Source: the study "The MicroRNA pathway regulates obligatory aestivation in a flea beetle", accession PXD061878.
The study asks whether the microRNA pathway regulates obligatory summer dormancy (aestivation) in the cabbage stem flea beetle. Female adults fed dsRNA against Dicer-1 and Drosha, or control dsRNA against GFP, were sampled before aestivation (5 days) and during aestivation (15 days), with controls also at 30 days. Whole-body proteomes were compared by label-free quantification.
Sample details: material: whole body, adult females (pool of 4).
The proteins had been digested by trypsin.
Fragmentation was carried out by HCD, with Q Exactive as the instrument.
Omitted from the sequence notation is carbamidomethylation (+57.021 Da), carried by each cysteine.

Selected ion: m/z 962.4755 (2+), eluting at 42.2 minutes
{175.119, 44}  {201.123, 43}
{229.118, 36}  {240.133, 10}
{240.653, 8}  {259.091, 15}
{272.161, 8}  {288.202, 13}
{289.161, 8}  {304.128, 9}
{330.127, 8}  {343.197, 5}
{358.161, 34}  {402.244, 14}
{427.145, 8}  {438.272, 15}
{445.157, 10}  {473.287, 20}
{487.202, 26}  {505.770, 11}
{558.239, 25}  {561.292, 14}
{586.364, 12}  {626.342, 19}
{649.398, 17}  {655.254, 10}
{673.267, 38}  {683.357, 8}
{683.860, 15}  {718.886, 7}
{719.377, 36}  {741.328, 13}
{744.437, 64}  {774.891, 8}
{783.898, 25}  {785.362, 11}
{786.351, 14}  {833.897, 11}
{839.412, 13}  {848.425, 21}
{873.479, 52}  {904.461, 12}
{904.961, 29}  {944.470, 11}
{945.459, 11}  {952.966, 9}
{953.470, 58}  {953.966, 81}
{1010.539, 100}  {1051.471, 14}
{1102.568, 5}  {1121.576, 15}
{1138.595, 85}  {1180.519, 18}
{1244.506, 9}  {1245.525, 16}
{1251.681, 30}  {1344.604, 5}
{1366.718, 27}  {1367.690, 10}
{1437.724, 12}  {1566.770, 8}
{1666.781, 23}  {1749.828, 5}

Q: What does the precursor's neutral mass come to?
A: It is 1922.936 Da, since (m/z − 1.00728) × 2 gives that value.

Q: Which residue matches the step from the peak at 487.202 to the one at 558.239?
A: Subtraction gives 71.037, which matches the residue mass of alanine (A) (71.037).

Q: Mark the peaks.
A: y1 = 175.119; y2 = 288.202; y3 = 402.244; y4 = 473.287; y5 = 586.364; y7 = 744.437; y8 = 873.479; y9 = 1010.539; y9^2 = 505.770; y10 = 1138.595; y11 = 1251.681; y11^2 = 626.342; y12 = 1366.718; y12^2 = 683.860; y13 = 1437.724; y13^2 = 719.377; y14 = 1566.770; y14^2 = 783.898; y15^2 = 848.425; y16^2 = 904.961; b2 = 229.118; b3 = 358.161; b4 = 487.202; b5 = 558.239; b6 = 673.267; b7 = 786.351; b9 = 1051.471; b10 = 1180.519; b16 = 1749.828; y10-NH3 = 1121.576; y10-NH3^2 = 561.292; y14-H2O^2 = 774.891; y15-H2O^2 = 839.412; b6-H2O = 655.254; a2 = 201.123; p-H2O^2 = 953.470; p-NH3^2 = 953.966; internal EE = 259.091; internal GTL = 272.161; internal EEA = 330.127; internal GTLA = 343.197; internal EEAN[Deamidated] = 445.157

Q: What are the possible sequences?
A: DLEEAN[Deamidated]IQHEGTLANLR (confident, 99%)

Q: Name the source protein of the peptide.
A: Myosin heavy chain, muscle (PSYICH_LOCUS1747, A0A9P0CBR1), residues 1174 to 1190.